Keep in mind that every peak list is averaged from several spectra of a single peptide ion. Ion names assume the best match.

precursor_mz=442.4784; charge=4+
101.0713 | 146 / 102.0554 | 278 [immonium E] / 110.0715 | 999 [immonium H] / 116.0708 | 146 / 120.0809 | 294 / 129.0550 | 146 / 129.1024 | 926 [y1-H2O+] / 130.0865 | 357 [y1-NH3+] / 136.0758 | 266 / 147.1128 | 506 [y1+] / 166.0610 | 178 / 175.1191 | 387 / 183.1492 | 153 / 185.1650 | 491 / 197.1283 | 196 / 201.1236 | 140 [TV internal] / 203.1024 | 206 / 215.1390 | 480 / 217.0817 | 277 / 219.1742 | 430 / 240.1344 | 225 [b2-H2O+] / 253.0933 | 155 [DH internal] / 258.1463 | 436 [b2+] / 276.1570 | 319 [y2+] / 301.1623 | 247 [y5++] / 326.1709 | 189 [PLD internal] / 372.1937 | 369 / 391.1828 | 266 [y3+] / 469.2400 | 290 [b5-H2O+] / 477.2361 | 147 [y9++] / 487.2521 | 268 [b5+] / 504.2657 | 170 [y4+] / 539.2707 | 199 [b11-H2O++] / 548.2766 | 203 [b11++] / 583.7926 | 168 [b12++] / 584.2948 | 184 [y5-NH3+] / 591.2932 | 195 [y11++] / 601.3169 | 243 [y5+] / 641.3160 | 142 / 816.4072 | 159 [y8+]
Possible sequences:
1. KEGATVLDHSGAPLDEK	0.99
Elemental formula: C75H123N21O28 | Calculated monoisotopic mass: 1765.8846 Da | Intensity explained: 63% | Protein match: Isoaspartyl peptidase (iaaA, P37595) | Position in protein: 158-174 | Organism: Escherichia coli | Order not shown by the fragments: K1-E2, G3-T5, L7-D8, S10-G11

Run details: Sample organism: Escherichia coli. The spectra were recorded with HCD fragmentation.